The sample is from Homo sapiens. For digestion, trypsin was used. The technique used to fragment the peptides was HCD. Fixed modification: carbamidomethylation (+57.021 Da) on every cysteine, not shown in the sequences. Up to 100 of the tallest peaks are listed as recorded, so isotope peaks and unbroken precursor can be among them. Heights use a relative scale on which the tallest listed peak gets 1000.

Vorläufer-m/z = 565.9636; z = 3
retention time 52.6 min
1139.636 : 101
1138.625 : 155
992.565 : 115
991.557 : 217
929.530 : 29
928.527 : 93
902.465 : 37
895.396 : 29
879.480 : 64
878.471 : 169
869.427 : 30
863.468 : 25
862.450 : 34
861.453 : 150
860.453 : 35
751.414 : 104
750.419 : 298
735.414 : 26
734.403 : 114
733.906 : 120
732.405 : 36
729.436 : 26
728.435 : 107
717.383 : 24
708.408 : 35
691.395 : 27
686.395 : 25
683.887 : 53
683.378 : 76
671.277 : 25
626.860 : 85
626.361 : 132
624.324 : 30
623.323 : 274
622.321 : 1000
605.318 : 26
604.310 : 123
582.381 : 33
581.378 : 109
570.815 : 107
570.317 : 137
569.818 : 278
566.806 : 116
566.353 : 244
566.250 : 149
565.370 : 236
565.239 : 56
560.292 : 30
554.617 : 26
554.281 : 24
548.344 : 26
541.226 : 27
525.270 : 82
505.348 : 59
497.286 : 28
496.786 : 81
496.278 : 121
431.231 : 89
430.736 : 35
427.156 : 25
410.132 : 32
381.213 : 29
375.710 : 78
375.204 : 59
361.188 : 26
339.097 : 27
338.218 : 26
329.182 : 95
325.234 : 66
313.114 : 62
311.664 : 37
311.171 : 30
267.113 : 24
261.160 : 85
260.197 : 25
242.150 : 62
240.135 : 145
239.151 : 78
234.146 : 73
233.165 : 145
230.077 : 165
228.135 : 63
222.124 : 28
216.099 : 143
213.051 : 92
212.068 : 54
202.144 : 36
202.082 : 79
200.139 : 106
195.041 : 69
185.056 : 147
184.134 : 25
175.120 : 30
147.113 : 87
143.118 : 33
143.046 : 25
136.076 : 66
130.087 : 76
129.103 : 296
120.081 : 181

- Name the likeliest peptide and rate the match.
  1) DNTNLFLQKPGSFSK - confident

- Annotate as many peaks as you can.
  * 120.08 = Imm-F
* 129.10 = y1-H2O+
* 130.09 = y1-NH3+
* 147.11 = y1+
* 200.14 = NL-CO internal
* 202.08 = a2+
* 212.07 = b2-H2O+
* 213.05 = b2-NH3+
* 216.10 = NT internal
* 228.14 = NL internal
* 230.08 = b2+
* 233.17 = LF-CO internal
* 234.15 = y2+
* 242.15 = LQ internal
* 261.16 = LF internal
* 311.17 = TNL-H2O internal
* 311.66 = y6++
* 313.11 = b3-H2O+
* 329.18 = TNL internal
* 375.20 = NLF internal
* 375.71 = y7++
* 381.21 = y3+
* 427.16 = b4-H2O+
* 430.74 = y8-H2O++
* 431.23 = y8-NH3++
* 496.28 = y9++
* 525.27 = y5+
* 541.23 = b5-NH3+
* 560.29 = precursor-NH3+++
* 569.82 = y10++
* 570.32 = y10++ M+1
* 570.82 = y10++ M+2
* 604.31 = y6-H2O+
* 605.32 = y6-H2O+ M+1
* 622.32 = y6+
* 623.32 = y6+ M+1
* 624.32 = y6+ M+2
* 626.36 = y11++
* 626.86 = y11++ M+1
* 683.38 = y12++
* 732.41 = y7-H2O+
* 733.91 = y13++
* 734.40 = y13++ M+1
* 750.42 = y7+
* 860.45 = y8-H2O+
* 861.45 = y8-NH3+
* 862.45 = y8-NH3+ M+1
* 878.47 = y8+
* 879.48 = y8+ M+1
* 991.56 = y9+
* 992.57 = y9+ M+1
* 1138.63 = y10+
* 1139.64 = y10+ M+1

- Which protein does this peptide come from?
  Bromodomain adjacent to zinc finger domain protein 2B (BAZ2B, Q9UIF8), residues 1454 to 1468.